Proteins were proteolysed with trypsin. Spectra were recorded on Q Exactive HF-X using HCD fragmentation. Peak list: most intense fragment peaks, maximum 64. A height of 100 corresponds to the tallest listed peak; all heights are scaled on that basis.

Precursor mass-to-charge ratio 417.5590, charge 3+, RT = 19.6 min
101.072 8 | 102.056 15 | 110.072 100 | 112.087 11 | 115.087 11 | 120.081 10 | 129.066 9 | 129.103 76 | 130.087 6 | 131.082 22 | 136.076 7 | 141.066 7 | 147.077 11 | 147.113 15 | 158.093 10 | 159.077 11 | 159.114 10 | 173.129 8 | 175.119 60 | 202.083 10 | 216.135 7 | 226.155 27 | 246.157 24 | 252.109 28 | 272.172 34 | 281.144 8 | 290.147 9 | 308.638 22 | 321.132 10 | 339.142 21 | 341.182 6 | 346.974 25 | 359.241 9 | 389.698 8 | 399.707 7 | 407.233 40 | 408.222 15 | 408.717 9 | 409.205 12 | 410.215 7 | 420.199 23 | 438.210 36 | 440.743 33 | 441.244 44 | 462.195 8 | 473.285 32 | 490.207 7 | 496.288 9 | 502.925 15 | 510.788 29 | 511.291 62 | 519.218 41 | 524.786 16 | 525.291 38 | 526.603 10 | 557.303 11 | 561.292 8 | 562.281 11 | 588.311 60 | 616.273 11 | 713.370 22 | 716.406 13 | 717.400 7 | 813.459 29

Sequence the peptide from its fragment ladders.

The uncharged mass of the precursor at m/z 417.5590 (3+) is 1249.655 Da.

y-ion ladder, read starting at the C-terminus, from H2O plus a proton (19.018):
y1 175.119: +156.101 = R
y2 246.157: +71.038 = A
y3 359.241: +113.084 = L/I
y4 473.285: +114.044 = N
y5 588.311: +115.026 = D
y6 716.406: +128.095 = K
y7 813.459: +97.053 = P
Remaining mass between the last y ion and MH+: 437.20 = unidentified residues

b ladder from the N-terminus, baseline proton = 1.007:
b2 252.109: +251.102 = tentatively H + N, order unknown
b3 339.142: +87.033 = S
b4 438.210: +99.068 = V

Sequence with mass gaps: [gap 251.102]SVPKDNLAR. L is written for L/I.

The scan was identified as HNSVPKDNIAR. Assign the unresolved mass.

- HN: calculated 251.102, observed 251.102
Its calculated mass is 1249.653 Da, and the precursor gives 1249.655.

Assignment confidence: 0.99
Assigned peaks: 110.072 = immonium H, 588.311 = y5, 175.119 = y1, 407.233 = y7++, 438.210 = b4, 473.285 = y4, 813.459 = y7, 252.109 = b2, 246.157 = y2, 420.199 = b4-H2O, 339.142 = b3, 716.406 = y6, 112.087 = immonium R-NH3, 557.303 = y10++, 321.132 = b3-H2O, 158.093 = y1-NH3, 359.241 = y3, 389.698 = b7++, 410.215 = a4, 341.182 = internal PKD